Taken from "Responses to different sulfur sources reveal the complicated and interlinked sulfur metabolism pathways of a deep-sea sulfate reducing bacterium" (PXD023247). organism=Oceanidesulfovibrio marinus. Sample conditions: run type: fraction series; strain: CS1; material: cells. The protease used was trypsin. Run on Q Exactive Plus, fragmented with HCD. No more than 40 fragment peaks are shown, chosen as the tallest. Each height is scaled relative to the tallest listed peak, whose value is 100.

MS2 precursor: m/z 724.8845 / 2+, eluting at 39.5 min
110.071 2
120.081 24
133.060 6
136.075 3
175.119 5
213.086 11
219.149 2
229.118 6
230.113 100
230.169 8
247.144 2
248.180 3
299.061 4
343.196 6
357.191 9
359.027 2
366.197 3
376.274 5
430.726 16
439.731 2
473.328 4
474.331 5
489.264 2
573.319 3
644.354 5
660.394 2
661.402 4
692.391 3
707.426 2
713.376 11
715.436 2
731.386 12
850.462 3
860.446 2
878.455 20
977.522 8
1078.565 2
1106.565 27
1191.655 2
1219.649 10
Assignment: (tmt)-ATGNASFVELPN
Confidence: near certain
Formula: C61[13C]4H102N15[15N]O21
Precursor mass error: +2.4 ppm
Backbone bonds with an ion: 8 of 11
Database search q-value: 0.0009
Organism: Oceanidesulfovibrio marinus
Specificity: one end was not made by the enzyme
Order not shown by the fragments: A1-N4
Fragment ions: 120.081 -> imm. F; 133.060 -> y1+; 213.086 -> y2-NH3+; 219.149 -> internal FV-CO; 229.118 -> internal VE; 230.113 -> y2+; 230.169 -> cleaved tag; 247.144 -> internal FV; 343.196 -> y3+; 573.319 -> b4+; 644.354 -> b5+; 713.376 -> b6-H2O+; 731.386 -> b6+; 850.462 -> a7+; 860.446 -> b7-H2O+; 878.455 -> b7+; 977.522 -> b8+; 1078.565 -> a9+; 1106.565 -> b9+; 1191.655 -> a10+; 1219.649 -> b10+